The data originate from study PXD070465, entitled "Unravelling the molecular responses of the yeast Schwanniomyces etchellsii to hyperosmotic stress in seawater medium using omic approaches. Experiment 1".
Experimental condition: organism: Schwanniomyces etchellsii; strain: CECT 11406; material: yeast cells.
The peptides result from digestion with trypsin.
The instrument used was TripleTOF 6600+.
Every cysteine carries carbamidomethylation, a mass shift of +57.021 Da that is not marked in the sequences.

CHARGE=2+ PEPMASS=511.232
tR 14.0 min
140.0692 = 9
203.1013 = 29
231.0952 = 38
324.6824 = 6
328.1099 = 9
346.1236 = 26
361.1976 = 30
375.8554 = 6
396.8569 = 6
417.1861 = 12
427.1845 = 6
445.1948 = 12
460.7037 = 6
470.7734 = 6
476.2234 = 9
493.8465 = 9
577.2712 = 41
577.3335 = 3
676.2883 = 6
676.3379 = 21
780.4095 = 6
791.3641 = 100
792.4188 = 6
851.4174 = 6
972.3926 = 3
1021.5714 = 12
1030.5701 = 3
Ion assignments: 361.1976 y2; 476.2234 y3; 577.2712 y4; 676.3379 y5; 791.3641 y6; 460.7037 y7^2+; 231.0952 b2; 346.1236 b3; 445.1948 b4; 328.1099 b3-H2O; 427.1845 b4-H2O; 203.1013 a2
Assignment: TEDVTDWR
How sure: 0.99
PTMs: none; Formula: C43H64N12O17; Theoretical neutral mass: 1020.4512 Da; Bond coverage: 6 of 7; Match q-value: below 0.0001; Stretches of unproven order: W7-R8